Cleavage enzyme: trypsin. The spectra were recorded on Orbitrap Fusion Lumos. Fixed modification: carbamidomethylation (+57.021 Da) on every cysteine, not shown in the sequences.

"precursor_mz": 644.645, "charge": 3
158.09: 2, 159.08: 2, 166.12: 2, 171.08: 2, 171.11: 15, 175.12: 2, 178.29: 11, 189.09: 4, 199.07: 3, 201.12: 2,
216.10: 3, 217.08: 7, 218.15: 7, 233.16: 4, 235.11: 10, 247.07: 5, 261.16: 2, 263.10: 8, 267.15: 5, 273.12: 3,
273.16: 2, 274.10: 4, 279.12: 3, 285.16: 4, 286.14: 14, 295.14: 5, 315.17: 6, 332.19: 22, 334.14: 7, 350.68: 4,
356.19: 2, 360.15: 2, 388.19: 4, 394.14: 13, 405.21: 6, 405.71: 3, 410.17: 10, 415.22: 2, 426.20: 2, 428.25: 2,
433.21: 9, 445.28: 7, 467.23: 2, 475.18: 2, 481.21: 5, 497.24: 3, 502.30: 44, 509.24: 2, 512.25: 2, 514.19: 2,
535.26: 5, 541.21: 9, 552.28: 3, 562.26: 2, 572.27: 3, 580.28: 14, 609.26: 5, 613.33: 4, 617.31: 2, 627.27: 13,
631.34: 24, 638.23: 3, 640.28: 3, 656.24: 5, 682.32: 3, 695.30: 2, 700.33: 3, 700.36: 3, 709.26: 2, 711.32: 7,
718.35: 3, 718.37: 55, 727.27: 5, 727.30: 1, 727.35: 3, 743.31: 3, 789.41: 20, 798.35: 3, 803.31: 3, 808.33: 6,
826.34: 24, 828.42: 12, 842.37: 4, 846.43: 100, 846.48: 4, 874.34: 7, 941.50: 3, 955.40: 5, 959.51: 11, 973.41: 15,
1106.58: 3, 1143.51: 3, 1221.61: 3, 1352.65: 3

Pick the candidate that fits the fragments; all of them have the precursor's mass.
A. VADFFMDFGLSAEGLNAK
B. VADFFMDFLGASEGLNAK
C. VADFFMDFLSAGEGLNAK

(B)
b and y ion matches: 18 for A, 20 for B and 17 for C.

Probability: 99%
Peak labels: y9 = 846.43, y7 = 718.37, y5 = 502.30, b7 = 826.34, y6 = 631.34, y3 = 332.19, y8 = 789.41, b8 = 973.41, b2 = 171.11, b3 = 286.14, b5 = 580.28, int(FMD) = 394.14, y9-18 = 828.42, y10 = 959.51, int(DF-28) = 235.11, int(DFF) = 410.17, int(DFFM) = 541.21, b4 = 433.21, int(DF) = 263.10, int(ADF) = 334.14, b6 = 711.32, y4 = 445.28, int(SE) = 217.08, y2 = 218.15, a4 = 405.21, b7-18 = 808.33, y3-17 = 315.17, int(ADFF) = 481.21, int(FF-28) = 267.15, int(FF) = 295.14, b8-18 = 955.40, int(MD) = 247.07, int(SEG) = 274.10, int(FL-28) = 233.16, y7-18^2+ = 350.68, y6-18 = 613.33, int(SE-28) = 189.09, int(GLN) = 285.16, a5 = 552.28, int(GAS) = 216.10, y11 = 1106.58, y7-18 = 700.36, y13 = 1352.65, a7 = 798.35, y12 = 1221.61, b10 = 1143.51, y10-18 = 941.50, int(SE-18) = 199.07, int(FM) = 279.12, y2-17 = 201.12, int(FL) = 261.16, int(AS) = 159.08, b5-18 = 562.26, y4-17 = 428.25, int(GLNA) = 356.19